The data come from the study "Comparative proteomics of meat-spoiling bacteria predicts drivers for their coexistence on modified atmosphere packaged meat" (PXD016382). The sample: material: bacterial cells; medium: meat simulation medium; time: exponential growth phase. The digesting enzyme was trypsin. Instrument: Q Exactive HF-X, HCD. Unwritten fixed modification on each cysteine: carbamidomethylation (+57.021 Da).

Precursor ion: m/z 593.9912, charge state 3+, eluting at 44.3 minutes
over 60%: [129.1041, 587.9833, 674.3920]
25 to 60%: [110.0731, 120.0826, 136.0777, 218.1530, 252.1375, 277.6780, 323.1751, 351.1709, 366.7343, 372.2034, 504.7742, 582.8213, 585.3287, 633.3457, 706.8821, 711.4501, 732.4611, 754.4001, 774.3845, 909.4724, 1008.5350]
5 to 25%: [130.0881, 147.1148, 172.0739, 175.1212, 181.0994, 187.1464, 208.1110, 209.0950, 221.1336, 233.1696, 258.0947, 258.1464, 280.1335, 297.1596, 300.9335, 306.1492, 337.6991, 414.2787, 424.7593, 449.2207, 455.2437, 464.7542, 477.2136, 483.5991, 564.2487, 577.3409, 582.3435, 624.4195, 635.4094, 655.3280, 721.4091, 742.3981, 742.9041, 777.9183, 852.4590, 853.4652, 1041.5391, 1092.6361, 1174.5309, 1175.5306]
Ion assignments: 175.1212 = y1+ +R | 721.4091 = y6+ | 909.4724 = y8+ +GM | 455.2437 = y8++ | 1008.5350 = y9+ +V | 504.7742 = y9++ | 582.8213 = y11++ +GV | 633.3457 = y12++ +T | 706.8821 = y13++ +F | 742.3981 = y14++ +A | 777.9183 = y15++ +A | 297.1596 = b3+ +QPA | 208.1110 = b2-H2O+ | 209.0950 = b2-NH3+ | 280.1335 = b3-NH3+ | 351.1709 = b4-NH3+ | 655.3280 = b7-H2O+ | 754.4001 = b8-H2O+ | 853.4652 = b9-H2O+ | 1041.5391 = b11-H2O+ | 587.9833 = p-H2O+++ | 258.1464 = TGV internal | 306.1492 = FTG internal | 120.0826 = F immonium | 136.0777 = Y immonium | 742.9041 = y14++ 13C
Candidate: QPAAFTGVVGMKPTYGR
ID confidence: 0.90
Other possibilities: n/a
Formula: C80H126N22O22S | Calculated mass: 1778.9138 Da | Precursor error: +21.3 ppm | Share of listed intensity explained: 42% | Protein match: Glutamyl-tRNA(Gln) amidotransferase subunit A (gatA, A0AAW9K2H9) | Precursor neutral mass: 1778.952 Da | Residues whose order the peaks leave open: Q1-P2, G7-V8, G10-M11, K12-G16